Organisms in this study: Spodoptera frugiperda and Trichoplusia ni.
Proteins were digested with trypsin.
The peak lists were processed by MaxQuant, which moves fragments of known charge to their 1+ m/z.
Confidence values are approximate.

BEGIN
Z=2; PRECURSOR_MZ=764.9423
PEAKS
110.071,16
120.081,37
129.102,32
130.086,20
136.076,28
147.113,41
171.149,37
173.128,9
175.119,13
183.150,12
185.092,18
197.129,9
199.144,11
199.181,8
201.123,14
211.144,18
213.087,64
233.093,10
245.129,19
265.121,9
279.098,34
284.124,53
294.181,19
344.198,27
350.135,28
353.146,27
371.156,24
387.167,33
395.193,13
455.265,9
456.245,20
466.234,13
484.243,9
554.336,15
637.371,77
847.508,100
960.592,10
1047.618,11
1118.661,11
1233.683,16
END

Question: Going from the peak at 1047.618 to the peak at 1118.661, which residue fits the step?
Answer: Gap of 71.043 observed, consistent with residue mass 71.037 for alanine (A).

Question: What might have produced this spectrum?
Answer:
#1 VVPDASLPLPFVFK, 99%

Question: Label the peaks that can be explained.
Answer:
- 147.113: y1
- 294.181: y2
- 637.371: y5
- 847.508: y7
- 960.592: y8
- 1047.618: y9
- 1118.661: y10
- 1233.683: y11
- 199.144: b2
- 129.102: y1-H2O
- 130.086: y1-NH3
- 171.149: a2
- 173.128: internal-SL-CO
- 183.150: internal-LP-CO
- 185.092: internal-PD-CO
- 197.129: internal-VP
- 201.123: internal-SL
- 211.144: internal-LP
- 213.087: internal-PD
- 245.129: internal-PF
- 284.124: internal-PDA
- 344.198: internal-PFV
- 371.156: internal-PDAS
- 455.265: internal-PLPF
- 484.243: internal-PDASL
- 554.336: internal-PLPFV
- 120.081: imm. F

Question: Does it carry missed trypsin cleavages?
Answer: None were missed.

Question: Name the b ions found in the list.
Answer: b2.